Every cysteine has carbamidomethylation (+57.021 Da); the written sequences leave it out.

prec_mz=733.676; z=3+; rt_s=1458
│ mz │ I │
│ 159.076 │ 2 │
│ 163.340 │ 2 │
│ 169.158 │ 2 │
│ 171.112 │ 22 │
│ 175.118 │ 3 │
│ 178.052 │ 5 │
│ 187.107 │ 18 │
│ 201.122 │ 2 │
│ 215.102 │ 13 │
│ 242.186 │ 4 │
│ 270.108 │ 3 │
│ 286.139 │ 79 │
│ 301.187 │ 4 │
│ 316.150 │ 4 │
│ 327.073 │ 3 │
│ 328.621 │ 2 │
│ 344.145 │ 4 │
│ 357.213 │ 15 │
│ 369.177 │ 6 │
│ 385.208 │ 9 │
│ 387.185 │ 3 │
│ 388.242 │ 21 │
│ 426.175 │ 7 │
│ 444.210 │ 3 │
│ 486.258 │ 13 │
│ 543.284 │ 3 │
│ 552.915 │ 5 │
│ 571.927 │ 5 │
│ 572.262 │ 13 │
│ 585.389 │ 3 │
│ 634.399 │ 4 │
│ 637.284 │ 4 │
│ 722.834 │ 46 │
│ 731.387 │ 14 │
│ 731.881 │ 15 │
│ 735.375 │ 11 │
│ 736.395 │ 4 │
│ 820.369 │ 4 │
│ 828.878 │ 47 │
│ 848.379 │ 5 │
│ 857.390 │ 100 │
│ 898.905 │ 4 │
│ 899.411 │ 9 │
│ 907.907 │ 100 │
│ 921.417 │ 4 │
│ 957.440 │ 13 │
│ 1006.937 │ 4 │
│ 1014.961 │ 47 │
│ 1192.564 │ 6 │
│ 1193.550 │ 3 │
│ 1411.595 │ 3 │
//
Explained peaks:
ion	m/z
y21 2+	907.907
y20 2+	857.390
b3	286.139
y23 2+	1014.961
y19 2+	828.878
y17 2+	722.834
b2	171.112
y3	388.242
internal VD-CO	187.107
a4	357.213
y22 2+	957.440
internal VD	215.102
b5	486.258
b4	385.208
b10	899.411
y20-H2O 2+	848.379
internal DVT	316.150
y19-NH3 2+	820.369
y21-H2O 2+	898.905
b6	543.284
y1	175.118
internal GPD	270.108
internal TG	159.076
internal VT	201.122
First choice: AVDVTGPDGSNVQGGGGGGGGDGRR
Est. probability: 90%
Elemental formula: C85H139N33O36 | Monoisotopic mass: 2198.0060 Da | Matched intensity: 81% | Backbone bonds with an ion: 9 of 24 | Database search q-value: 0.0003 | Residues the ladder does not order: A1-V2, P7-D8, G9-S10, N11-D22, G23-R24

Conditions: Organism of origin: Musa AAB Group. Lyophilized fruit pulp; phenol extraction with ammonium acetate precipitation; 20 µg protein trypsin digested, C18 spin column cleanup; Ultimate 3000 UPLC with Q Exactive Orbitrap; label-free quantification in Progenesis with Mascot search. The sample: material: fruit pulp; extract: phenol extraction, ammonium acetate precipitation, tryptic digest. Proteolysis: trypsin. The mass spectrometer used for acquisition was Q Exactive.